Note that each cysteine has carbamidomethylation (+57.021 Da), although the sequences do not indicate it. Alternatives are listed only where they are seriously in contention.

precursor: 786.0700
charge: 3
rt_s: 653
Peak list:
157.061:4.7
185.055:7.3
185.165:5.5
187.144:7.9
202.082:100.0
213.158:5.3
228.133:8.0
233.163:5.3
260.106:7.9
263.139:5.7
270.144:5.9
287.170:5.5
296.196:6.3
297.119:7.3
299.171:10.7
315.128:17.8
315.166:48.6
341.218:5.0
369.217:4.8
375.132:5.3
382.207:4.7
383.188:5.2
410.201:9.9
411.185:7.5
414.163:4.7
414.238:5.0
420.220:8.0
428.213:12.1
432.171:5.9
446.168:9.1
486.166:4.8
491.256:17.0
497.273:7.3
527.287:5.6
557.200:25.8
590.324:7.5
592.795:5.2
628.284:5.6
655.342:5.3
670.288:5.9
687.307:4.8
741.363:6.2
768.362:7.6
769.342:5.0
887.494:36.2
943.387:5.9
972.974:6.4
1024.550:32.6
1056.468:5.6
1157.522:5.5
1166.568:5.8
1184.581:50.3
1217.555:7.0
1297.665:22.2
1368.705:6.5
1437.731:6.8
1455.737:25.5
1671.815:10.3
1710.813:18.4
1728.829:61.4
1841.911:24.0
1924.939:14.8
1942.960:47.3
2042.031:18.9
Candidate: SNIVTIGTDSAICHTPVVAGTSR, confident
Mods: only the fixed ones; Theoretical neutral mass: 2355.1853 Da; Error: +1.2 ppm; Explained intensity: 71%; Backbone bonds with an ion: 15 of 22; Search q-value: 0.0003; Neutral mass: 2355.188 Da; Order not fixed by the main ion series: S1-N2, T8-D9, T15-V17, G20-R23
Ion assignments:
185.06  b2-NH3
185.17  internal IV-CO
202.08  b2
213.16  internal IV
228.13  internal NI
287.17  a3
296.20  internal PVV
315.17  b3
414.24  b4
420.22  y4
491.26  y5
497.27  b5-H2O
590.32  y6
592.80  y11(2+)
887.49  y9
1024.55  y10
1166.57  y11-H2O
1184.58  y11
1297.67  y12
1368.71  y13
1437.73  y14-H2O
1455.74  y14
1671.82  y16
1710.81  y17-H2O
1728.83  y17
1841.91  y18
1924.94  y19-H2O
1942.96  y19
2042.03  y20

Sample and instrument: Peptides were generated by digestion with trypsin. Acquisition instrument: Orbitrap Fusion Lumos.